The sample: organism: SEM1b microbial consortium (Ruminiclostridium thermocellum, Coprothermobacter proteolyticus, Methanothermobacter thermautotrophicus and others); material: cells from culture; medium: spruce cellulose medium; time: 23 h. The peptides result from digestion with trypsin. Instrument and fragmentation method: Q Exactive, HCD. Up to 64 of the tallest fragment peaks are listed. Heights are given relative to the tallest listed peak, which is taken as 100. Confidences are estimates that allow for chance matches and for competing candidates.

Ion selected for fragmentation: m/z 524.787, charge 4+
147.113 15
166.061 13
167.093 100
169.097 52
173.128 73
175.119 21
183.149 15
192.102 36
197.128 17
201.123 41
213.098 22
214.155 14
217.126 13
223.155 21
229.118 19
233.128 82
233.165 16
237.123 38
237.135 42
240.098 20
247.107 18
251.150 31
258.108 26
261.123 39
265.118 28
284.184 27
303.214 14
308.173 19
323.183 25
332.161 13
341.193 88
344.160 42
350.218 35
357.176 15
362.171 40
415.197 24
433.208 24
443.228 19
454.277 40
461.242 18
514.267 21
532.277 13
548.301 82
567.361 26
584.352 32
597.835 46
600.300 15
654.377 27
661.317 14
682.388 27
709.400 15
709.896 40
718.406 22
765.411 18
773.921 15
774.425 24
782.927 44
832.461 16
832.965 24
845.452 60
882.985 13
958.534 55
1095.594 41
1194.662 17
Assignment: APYTVEQIVHLYDLLH(+57.02)K (probable)
Modifications: carbamidomethylation on H16
Molecular formula: C98H150N24O27
Calculated monoisotopic mass: 2095.1102 Da
Share of listed intensity explained: 81%
Bond coverage: 15 of 16
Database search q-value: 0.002
Protein's organism: Acetivibrio thermocellus
Residues whose order the peaks leave open: A1-P2
Ion assignments:
147.113: y1
169.097: b2
173.128: int TV-CO
201.123: int TV
223.155: int HL-CO
229.118: int VE
233.128: int PY-CO
237.123: int YT-CO
237.135: int VH
240.098: int EQ-H2O
247.107: int YT-H2O
251.150: int HL
258.108: int EQ
261.123: int PY
265.118: int YT
284.184: y4^2
308.173: int LH(+57.02)
323.183: y2-H2O
332.161: b3
341.193: y2
344.160: int PYT-H2O
350.218: int IVH
357.176: int VEQ
362.171: int PYT
415.197: b4-H2O
433.208: b4
454.277: y3
461.242: int PYTV
514.267: b5-H2O
532.277: b5
548.301: y8^2
567.361: y4
597.835: y9^2
654.377: y10^2
661.317: b6
682.388: y5
709.400: y11-H2O^2
709.896: y11-NH3^2
718.406: y11^2
773.921: y12-H2O^2
774.425: y12-H2O^2 isotope
782.927: y12^2
832.461: y13^2
832.965: y13^2 isotope
845.452: y6
882.985: y14^2
958.534: y7
1095.594: y8
1194.662: y9